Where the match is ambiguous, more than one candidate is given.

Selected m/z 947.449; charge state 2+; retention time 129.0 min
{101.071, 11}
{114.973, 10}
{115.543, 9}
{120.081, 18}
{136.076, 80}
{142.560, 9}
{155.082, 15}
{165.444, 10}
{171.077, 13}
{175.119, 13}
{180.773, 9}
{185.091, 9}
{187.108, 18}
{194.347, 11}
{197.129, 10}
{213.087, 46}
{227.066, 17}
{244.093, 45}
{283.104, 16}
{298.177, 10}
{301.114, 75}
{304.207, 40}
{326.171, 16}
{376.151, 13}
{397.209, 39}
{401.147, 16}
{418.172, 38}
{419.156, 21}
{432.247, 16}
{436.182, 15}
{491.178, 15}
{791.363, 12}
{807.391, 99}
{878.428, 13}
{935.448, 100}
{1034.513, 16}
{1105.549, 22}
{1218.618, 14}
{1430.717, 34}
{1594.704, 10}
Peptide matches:
  QDGYPDIAVGAPYDDLGK: 98%
Bonds covered: 9 of 17; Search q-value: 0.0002; Taxon: Homo sapiens; Termini: one end was not made by the enzyme; Order taken from the database: Q1-D2, P5-I7, P12-D14, D15-K18
Assigned peaks: 432.247: y4, 807.391: y7, 878.428: y8, 935.448: y9, 1034.513: y10, 1105.549: y11, 1430.717: y14, 244.093: b2, 301.114: b3, 187.108: y2-17, 227.066: b2-17, 283.104: b3-18, 101.071: a1, 185.091: internal PD-28, 213.087: internal PD, 326.171: internal PDI, 376.151: internal YPD, 397.209: internal PDIA, 491.178: internal PYDD, 136.076: immonium Y

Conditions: Species of origin: Homo sapiens. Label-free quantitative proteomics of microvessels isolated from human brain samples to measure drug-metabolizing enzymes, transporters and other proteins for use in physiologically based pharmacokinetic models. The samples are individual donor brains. Recorded for this sample: material: brain microvessels; extract: tryptic peptides (FASP). Proteins were proteolysed with trypsin. Setup: Q Exactive HF, HCD.